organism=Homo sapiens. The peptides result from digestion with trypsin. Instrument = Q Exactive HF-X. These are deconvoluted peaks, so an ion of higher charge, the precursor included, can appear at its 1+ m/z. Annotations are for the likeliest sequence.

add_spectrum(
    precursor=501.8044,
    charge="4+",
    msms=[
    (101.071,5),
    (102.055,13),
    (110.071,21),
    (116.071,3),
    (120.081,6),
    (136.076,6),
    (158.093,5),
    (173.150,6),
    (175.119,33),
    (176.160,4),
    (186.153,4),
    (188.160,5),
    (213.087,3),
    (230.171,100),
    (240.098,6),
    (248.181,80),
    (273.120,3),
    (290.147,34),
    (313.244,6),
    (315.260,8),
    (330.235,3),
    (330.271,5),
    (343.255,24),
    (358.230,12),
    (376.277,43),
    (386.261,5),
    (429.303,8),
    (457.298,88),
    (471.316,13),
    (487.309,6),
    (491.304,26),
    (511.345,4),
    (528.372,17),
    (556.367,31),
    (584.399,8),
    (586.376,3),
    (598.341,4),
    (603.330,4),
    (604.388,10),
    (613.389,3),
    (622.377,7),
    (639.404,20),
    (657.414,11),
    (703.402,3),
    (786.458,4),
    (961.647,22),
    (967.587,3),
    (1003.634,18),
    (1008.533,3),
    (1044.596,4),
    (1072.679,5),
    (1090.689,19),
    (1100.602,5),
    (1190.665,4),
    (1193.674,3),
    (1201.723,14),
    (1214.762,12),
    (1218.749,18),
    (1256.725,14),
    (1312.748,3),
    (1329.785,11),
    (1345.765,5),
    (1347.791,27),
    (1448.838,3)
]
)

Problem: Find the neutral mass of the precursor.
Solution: 2003.188 Da [(m/z − 1.00728) × 4].

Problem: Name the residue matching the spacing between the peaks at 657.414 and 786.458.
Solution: The distance between the peaks is 129.044, which fits the residue mass of glutamate (E), 129.043.

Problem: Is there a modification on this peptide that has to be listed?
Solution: Yes, it has a TMT 6/10/11-plex tag on the N-terminus, a TMT 6/10/11-plex tag on K8 and a TMT 6/10/11-plex tag on K11.

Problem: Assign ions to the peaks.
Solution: y(1) +K(tmt) 376.277, y(2) +D 491.304, y(3) +I 604.388, y(4) +K(tmt) 961.647, y(5) +E 1090.689, y(6) +Q 1218.749, y(7) +E 1347.791, y(8) +T 1448.838, b(1) +(tmt)-L 343.255, b(2) +N 457.298, b(3) +V 556.367, b(4) +T 657.414, b(5) +E 786.458, y(3)-H2O 586.376, y(5)-H2O 1072.679, y(6)-NH3 1201.723, y(7)-H2O 1329.785, b(4)-H2O 639.404, a(1) 315.260, a(2) 429.303, a(3) 528.372, int. EK(tmt) 487.309, imm Q 101.071, imm E 102.055, tag ion 230.171

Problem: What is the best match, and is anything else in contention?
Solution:
- (tmt)-LNVTEQEK(tmt)IDK(tmt), probability 0.99

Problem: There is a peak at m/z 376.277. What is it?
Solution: The annotation at m/z 376.277 is y(1), which stands for the last residue (K), charge 1+.